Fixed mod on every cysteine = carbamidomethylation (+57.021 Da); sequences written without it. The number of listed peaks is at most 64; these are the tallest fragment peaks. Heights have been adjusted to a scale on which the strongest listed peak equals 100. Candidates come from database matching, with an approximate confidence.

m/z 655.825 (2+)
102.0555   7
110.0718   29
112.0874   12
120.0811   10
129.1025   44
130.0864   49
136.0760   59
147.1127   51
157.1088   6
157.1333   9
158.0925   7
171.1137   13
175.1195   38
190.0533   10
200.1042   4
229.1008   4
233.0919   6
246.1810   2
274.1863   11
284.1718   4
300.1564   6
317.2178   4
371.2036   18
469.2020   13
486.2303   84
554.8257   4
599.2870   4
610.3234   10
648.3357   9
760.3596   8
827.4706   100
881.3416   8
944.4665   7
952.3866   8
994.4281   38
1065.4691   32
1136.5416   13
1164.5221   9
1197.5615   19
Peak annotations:
136.0760 imm. Y
147.1127 y1
130.0864 y1-NH3
129.1025 y1-H2O
994.4281 b8
1065.4691 b9
1197.5615 y10
171.1137 b2
1136.5416 a10
112.0874 imm. R-NH3
1164.5221 b10
102.0555 imm. E
300.1564 b3
317.2178 y3
599.2870 y10++
246.1810 y2
Top candidate: IGEMYREDAVK, 99%
Modifications: none
Molecular formula: C56H91N15O19S
Calculated monoisotopic mass: 1309.6336 Da
Matched intensity: 47%
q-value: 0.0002
Order not shown by the fragments: M4-D8

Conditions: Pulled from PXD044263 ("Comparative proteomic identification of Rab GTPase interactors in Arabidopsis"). Source species: Arabidopsis thaliana. Recorded for this sample: strain: Col-0; material: roots; treatment: naphthyl acetic acid; dose: 5 µM; time: 3 days after treatment (17 days growth); medium: 0.3x Murashige and Skoog, 1% sucrose, liquid; extract: anti-GFP co-immunoprecipitation of crosslinked microsomes. The enzyme used for digestion was trypsin. Measured on Q Exactive.